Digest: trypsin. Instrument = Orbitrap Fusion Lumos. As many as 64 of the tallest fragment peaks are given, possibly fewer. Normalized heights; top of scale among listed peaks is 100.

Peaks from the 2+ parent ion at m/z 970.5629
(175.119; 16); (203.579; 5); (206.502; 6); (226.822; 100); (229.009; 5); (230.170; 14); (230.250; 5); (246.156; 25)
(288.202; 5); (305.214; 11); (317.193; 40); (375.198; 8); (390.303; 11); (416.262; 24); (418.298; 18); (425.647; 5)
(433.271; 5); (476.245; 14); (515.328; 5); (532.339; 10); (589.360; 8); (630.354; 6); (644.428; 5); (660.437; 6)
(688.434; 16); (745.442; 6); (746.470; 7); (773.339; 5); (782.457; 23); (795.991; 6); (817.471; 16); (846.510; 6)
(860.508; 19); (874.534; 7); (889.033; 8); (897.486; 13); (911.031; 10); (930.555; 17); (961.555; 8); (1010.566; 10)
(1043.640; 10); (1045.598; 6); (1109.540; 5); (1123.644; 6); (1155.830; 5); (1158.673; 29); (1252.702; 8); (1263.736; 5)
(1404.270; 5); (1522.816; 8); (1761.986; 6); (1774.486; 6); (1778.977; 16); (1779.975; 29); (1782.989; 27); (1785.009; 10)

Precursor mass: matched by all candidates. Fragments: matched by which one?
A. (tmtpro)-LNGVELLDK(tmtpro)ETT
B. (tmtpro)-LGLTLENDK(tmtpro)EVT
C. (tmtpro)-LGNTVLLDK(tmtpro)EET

Choose A, (tmtpro)-LNGVELLDK(tmtpro)ETT. How many b and y ions match? 17 for A, 3 for B and 5 for C.

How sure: 99%
Ions assigned: 782.457 [y4], 897.486 [y5], 1010.566 [y6], 1123.644 [y7], 1252.702 [y8], 1522.816 [y11], 418.298 [b1], 532.339 [b2], 589.360 [b3], 688.434 [b4], 817.471 [b5], 930.555 [b6], 1043.640 [b7], 1158.673 [b8], 795.991 [b9^2], 860.508 [b10^2], 911.031 [b11^2], 390.303 [a1], 660.437 [a4], 961.555 [p-18^2], 305.214 [intact tag]